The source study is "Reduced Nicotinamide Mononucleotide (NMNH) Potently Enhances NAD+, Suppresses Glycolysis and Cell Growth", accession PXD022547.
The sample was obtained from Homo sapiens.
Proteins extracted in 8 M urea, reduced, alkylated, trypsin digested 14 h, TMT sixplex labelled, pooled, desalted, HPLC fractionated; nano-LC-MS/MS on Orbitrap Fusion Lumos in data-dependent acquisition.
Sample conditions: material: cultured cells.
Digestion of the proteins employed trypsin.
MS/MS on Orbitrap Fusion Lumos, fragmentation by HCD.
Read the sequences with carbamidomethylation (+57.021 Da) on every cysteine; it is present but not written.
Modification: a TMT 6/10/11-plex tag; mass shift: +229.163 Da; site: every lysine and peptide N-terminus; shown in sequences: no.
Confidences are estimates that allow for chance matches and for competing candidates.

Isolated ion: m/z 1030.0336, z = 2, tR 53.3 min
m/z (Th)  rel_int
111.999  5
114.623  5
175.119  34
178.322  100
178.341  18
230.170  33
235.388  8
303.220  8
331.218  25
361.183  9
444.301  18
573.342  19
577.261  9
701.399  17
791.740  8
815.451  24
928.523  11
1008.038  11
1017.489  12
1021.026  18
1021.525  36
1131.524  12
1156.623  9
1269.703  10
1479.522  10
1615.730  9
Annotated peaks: y1 +R = 175.119 | y3 +AD = 361.183 | y5 +SE = 577.261 | y9 = 1017.489 | y10 +N = 1131.524 | b1 +T = 331.218 | b2 +I = 444.301 | b3 +E = 573.342 | b4 +Q = 701.399 | b5 +N = 815.451 | b6 +I = 928.523 | b8 +NN = 1156.623 | b9 +L = 1269.703 | a1 = 303.220 | p-18^2+ = 1021.026 | p-17^2+ = 1021.525 | intact tag = 230.170
Sequence: TIEQNINNLNVSEADR (almost certain, 99%)
Formula: C82[13C]4H144N25[15N]O32; Matched intensity: 64%; Bond coverage: 12 of 15; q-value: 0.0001; From protein: Condensin complex subunit 2 (NCAPH, Q15003); Location: 222-237; Protein's organism: Homo sapiens; Stretches of unproven order: N10-V11, S12-E13, A14-D15